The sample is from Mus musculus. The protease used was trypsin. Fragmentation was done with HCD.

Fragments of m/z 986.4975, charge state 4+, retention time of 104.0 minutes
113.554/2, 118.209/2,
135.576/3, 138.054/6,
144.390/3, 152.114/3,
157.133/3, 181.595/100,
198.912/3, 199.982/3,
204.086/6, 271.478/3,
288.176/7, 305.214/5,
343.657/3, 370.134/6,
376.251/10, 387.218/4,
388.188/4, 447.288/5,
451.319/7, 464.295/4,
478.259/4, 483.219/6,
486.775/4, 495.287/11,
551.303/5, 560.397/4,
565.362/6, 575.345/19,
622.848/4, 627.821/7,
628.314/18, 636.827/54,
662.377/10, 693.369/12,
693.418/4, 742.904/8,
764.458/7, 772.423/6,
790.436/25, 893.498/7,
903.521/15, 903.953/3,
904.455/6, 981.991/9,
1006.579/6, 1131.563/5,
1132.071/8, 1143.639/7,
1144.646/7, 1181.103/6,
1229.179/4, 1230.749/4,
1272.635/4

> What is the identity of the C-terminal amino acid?
That is lysine (K).

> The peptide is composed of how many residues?
It contains 31 residues.

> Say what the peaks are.
451.319 y1 +K(+304.21)
565.362 y2 +N
693.418 y3 +Q
764.458 y4 +A
893.498 y5 +E
1006.579 y6 +L
1143.639 y7 +H
622.848 y8++ +T
903.953 y13++
981.991 y15++ +GV
1131.563 y18++ +AID
1181.103 y19++ +V
376.251 b1 +(+304.21)-A
447.288 b2 +A
575.345 b3 +Q
662.377 b4 +S
790.436 b5 +Q
903.521 b6 +L
495.287 y6-NH3++
772.423 b5-H2O
305.214 tag ion
904.455 y13++ isotope
1132.071 y18++ isotope
1144.646 y7 isotope

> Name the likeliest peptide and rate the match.
#1 (+304.21)-AAQSQLS(+79.97)QGDLVVAIDGVNTDTMTHLEAQNK(+304.21) (confidence 0.99)